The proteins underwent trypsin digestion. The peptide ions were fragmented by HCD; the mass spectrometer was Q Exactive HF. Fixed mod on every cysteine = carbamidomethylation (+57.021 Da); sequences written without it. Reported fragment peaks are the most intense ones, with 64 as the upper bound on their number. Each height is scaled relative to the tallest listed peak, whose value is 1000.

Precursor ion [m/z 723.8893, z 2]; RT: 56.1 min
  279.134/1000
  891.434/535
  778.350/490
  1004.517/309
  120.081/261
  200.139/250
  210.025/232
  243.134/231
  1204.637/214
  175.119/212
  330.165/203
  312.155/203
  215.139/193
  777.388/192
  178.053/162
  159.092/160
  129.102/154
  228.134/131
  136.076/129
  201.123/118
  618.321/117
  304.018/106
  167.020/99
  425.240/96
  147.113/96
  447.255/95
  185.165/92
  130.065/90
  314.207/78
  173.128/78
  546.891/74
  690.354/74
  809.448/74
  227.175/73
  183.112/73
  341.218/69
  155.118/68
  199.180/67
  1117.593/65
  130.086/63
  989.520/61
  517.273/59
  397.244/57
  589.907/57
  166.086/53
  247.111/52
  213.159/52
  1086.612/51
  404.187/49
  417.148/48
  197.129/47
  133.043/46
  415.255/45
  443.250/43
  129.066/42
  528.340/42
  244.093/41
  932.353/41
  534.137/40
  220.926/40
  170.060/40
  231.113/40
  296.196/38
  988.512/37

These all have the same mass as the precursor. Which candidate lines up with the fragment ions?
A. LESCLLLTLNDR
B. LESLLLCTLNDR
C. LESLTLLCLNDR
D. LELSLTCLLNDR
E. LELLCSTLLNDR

B. b and y ions matched: 8 for A, 12 for B, 9 for C, 8 for D and 5 for E.

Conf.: firm, 99%
Fragment matches:
133.043,imm C(cam)
175.119,y1
215.139,a2
243.134,b2
296.196,int(SLL-H2O)
312.155,b3-H2O
314.207,int(SLL)
330.165,b3
404.187,y3
415.255,a4
425.240,b4-H2O
443.250,b4
517.273,y4
618.321,y5
778.350,y6
891.434,y7
1004.517,y8
1117.593,y9
1204.637,y10